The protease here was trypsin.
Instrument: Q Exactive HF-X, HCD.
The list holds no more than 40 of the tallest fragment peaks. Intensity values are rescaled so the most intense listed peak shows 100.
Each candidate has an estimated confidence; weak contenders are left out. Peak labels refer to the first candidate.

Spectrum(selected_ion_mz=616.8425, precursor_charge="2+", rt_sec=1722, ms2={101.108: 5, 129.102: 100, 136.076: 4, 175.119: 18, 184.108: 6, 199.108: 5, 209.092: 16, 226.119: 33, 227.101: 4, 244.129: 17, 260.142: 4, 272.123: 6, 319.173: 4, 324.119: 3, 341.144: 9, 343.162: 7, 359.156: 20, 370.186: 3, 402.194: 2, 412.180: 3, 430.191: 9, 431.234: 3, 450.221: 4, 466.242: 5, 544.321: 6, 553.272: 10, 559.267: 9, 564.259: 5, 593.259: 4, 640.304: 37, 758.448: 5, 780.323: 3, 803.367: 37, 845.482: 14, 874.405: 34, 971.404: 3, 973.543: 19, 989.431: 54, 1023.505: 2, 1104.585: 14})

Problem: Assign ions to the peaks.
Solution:
y9 973.543
y1 175.119
y8 845.482
y10 1104.585
y5 544.321
y7 758.448
a1 101.108
b2 260.142
y4 431.234
b3-H2O 370.186

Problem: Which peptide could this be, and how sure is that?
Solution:
#1 KMQSTLINAAR (0.99)

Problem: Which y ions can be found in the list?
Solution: y1, y4, y5, y7, y8, y9 and y10.

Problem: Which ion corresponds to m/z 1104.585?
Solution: Ion: y10. m/z: 1104.585. Corresponds to the last 10 residues (MQSTLINAAR), charge 1+.

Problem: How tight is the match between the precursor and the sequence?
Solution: The deviation from the calculated m/z of 616.8426 is -0.2 ppm.

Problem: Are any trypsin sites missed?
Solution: 1, on the C-terminal side of K1.